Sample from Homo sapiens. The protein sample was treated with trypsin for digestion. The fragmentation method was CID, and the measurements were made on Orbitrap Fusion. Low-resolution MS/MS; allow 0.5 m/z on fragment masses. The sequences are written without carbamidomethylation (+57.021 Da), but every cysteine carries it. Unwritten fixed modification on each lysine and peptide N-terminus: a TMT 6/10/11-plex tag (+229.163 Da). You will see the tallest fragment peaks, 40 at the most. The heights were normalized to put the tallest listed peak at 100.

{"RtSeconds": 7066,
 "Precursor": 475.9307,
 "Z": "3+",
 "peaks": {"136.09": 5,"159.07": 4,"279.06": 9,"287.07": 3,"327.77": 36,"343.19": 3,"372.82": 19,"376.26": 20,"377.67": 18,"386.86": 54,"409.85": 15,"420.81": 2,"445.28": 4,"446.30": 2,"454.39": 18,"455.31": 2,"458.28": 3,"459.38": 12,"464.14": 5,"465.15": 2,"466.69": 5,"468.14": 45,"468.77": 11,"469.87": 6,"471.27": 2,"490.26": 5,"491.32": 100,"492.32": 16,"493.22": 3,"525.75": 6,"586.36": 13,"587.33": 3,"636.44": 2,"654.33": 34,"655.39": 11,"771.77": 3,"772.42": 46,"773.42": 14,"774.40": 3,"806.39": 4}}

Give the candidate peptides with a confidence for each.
{"IQDWYDK": "99%"}

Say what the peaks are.
- Y immonium, 136.09
- W immonium, 159.07
- y3^2+, 327.77
- b1, 343.19
- y1, 376.26
- b4-H2O^2+, 377.67
- b4^2+, 386.86
- y4^2+, 420.81
- b5-H2O^2+, 459.38
- b5^2+, 468.14
- b2, 471.27
- y2, 491.32
- y2 isotope, 492.32
- b6^2+, 525.75
- b3, 586.36
- b3 isotope, 587.33
- y3-H2O, 636.44
- y3, 654.33
- y3 isotope, 655.39
- b4, 772.42
- b4 isotope, 773.42

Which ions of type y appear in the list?
y1, y2, y3 and y4.

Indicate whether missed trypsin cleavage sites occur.
Zero.

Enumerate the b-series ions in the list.
b1, b2, b3, b4, b5 and b6.